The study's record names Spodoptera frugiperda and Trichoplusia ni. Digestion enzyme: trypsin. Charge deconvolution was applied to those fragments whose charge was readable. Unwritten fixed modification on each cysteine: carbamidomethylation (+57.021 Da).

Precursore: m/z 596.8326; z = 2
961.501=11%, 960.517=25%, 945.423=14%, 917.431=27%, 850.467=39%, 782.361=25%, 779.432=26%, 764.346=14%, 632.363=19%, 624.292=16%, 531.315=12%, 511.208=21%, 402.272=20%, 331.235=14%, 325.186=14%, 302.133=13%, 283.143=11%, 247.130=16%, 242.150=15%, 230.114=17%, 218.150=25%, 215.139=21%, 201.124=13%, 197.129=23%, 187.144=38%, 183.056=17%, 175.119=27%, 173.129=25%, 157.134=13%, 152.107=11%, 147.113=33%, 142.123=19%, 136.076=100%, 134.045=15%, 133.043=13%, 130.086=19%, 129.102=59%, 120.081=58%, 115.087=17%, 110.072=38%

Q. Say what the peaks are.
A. y1 at 147.113, y2 at 218.150, y3 at 331.235, y4 at 402.272, y5 at 531.315, y6 at 632.363, y7 at 779.432, y8 at 850.467, b2 at 215.139, y1-H2O at 129.102, y1-NH3 at 130.086, y2-NH3 at 201.124, y9-H2O at 960.517, y9-NH3 at 961.501, b2-H2O at 197.129, b3-H2O at 325.186, a2 at 187.144, int TQ at 230.114, int TEA at 302.133, imm. F at 120.081

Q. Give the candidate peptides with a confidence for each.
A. LTQAFTEALAK (prob. 0.99)

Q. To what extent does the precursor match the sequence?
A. The calculated m/z equals 596.8322; accordingly, the error equals +0.6 ppm.

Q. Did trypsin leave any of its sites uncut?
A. No, none.

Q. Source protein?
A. SFRICE_001596 (LOC118278056, A0A2H1WV58, Spodoptera frugiperda), residues 113 to 123.

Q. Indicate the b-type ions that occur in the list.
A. b2.